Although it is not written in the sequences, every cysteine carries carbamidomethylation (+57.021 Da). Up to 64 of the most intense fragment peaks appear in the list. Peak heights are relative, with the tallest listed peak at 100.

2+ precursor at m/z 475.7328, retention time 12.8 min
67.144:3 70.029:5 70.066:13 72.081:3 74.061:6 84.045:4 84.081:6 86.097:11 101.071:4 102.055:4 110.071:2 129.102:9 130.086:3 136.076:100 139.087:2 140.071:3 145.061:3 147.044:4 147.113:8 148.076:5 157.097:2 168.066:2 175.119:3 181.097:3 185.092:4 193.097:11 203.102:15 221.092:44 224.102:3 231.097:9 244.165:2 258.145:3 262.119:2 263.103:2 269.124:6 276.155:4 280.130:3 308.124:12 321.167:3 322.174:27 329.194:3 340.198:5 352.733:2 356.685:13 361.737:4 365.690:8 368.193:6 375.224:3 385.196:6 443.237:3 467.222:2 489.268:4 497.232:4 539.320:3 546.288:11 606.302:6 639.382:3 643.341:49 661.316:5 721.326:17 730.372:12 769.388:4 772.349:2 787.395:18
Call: YGSPGNVEK
Match confidence: 0.99
Share of listed intensity explained: 74%
Bonds covered: 8 of 8
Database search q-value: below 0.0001
Organism: Nezara viridula
Order taken from the database: none
Explained peaks: 70.066 immonium P; 72.081 immonium V; 84.045 immonium E-H2O; 84.081 immonium K-NH3; 102.055 immonium E; 129.102 y1-H2O; 130.086 y1-NH3; 136.076 immonium Y; 145.061 int GS; 147.113 y1; 157.097 int SP-CO; 185.092 int SP; 193.097 a2; 221.092 b2; 258.145 y2-H2O; 269.124 int PGN; 276.155 y2; 280.130 a3; 308.124 b3; 322.174 y6++; 356.685 y7-H2O++; 365.690 y7++; 368.193 int PGNV; 375.224 y3; 385.196 y8-H2O++; 467.222 parent-NH3++; 489.268 y4; 497.232 int PGNVE; 546.288 y5; 643.341 y6; 730.372 y7; 769.388 y8-H2O; 787.395 y8
Further peaks fit a co-eluting peptide: TEDYNGPR, charge 2, m/z 476.21; its peaks: 175.119 y1; 231.097 b2; 329.194 y3; 443.237 y4; 606.302 y5; 721.326 y6

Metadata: The sample is from Nezara viridula. Sample conditions: material: salivary glands; sex and stage: mature female; extract: soluble protein extract, trypsin digest. The digestion used trypsin. Acquired on Q Exactive Plus.